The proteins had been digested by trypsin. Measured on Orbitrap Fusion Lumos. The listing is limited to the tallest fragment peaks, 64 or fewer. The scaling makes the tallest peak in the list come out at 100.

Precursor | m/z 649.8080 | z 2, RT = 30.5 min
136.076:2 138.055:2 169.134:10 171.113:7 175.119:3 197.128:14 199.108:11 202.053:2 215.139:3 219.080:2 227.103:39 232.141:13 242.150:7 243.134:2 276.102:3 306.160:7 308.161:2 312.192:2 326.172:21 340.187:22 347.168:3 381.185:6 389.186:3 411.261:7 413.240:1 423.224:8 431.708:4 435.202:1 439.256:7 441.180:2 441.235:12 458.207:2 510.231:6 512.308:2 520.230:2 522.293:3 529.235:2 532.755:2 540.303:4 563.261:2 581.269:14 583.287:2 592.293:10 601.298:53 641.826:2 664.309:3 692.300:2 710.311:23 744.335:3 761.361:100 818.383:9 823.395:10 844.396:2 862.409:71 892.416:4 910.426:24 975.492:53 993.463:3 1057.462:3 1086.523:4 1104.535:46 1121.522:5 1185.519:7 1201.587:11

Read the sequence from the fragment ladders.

The precursor is at m/z 649.8080, its charge is 2+, and its neutral mass is 1297.601 Da.

y series, reading in from the C-terminus, initial value water plus a proton (19.018):
y1 175.119: +156.101 = R
y2 232.141: +57.022 = G
y3 347.168: +115.027 = D
y4 510.231: +163.063 = Y
y5 581.269: +71.038 = A
y6 710.311: +129.042 = E
y7 823.395: +113.084 = L/I
y8 910.426: +87.031 = S
y9 1057.462: +147.036 = M(+15.99)
y? 1185.519: +128.057 = a gap that could be Q, or A + G
From the last y ion up to MH+: 113.09 = L/I

b series, reading in from the N-terminus, initial value a proton (1.007):
b2 171.113: +170.106 = a gap that could be A + V, or G + L/I
b3 242.150: +71.037 = A
b4 389.186: +147.036 = M(+15.99)

Joining the ladders at b 171.113 and y 1185.519: 57.02 = G

The matching peptide is IGAM(+15.99)SLEAYDGR; 1297.597 Da is its calculated mass. The ladders do not distinguish L from I.

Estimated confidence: 99%
Annotation: imm Y at 136.08; b2+ at 171.11; y1+ at 175.12; y2+ at 232.14; b3+ at 242.15; y3+ at 347.17; b4+ at 389.19; b5-H2O+ at 458.21; y4+ at 510.23; y9-H2O++ at 520.23; y9++ at 529.24; y5-H2O+ at 563.26; y5+ at 581.27; y6-H2O+ at 692.30; y6+ at 710.31; y7+ at 823.40; y8-H2O+ at 892.42; y8+ at 910.43; y9-CH4SO+ at 993.46; y9+ at 1057.46; y11-CH4SO+ at 1121.52; y11+ at 1185.52